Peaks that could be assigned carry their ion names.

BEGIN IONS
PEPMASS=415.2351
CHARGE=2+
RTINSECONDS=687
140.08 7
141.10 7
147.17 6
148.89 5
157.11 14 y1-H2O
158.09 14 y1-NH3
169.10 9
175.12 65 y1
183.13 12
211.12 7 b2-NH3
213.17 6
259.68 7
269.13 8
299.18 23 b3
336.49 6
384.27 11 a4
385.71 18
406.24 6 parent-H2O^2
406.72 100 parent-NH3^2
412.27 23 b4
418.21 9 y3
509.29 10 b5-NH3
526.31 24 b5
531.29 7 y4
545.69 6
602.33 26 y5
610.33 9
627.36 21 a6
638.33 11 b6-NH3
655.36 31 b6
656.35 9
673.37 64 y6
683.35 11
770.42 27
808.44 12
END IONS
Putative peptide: RAAINER
Chance of being right: 99%
Also possible: none close
Elemental formula: C33H60N14O11; Monoisotopic mass: 828.4566 Da; Mass error: -1.1 ppm; Bond coverage: 6 of 6; Stretches of unproven order: none

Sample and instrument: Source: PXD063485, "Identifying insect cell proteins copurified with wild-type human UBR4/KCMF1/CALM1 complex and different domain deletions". Sample species: Trichoplusia ni. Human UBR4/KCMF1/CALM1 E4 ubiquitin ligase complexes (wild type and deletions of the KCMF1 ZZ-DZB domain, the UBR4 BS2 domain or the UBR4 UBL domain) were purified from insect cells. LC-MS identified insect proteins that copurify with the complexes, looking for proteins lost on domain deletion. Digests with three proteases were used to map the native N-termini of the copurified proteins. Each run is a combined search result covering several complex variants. The sample: strain: High Five cells; material: purified recombinant human UBR4/KCMF1/CALM1 complex with copurified insect proteins; extract: HisTrap affinity and size-exclusion purification. Protein cleavage by trypsin. The measurements used Orbitrap Exploris 480 as the mass spectrometer and HCD for fragmentation.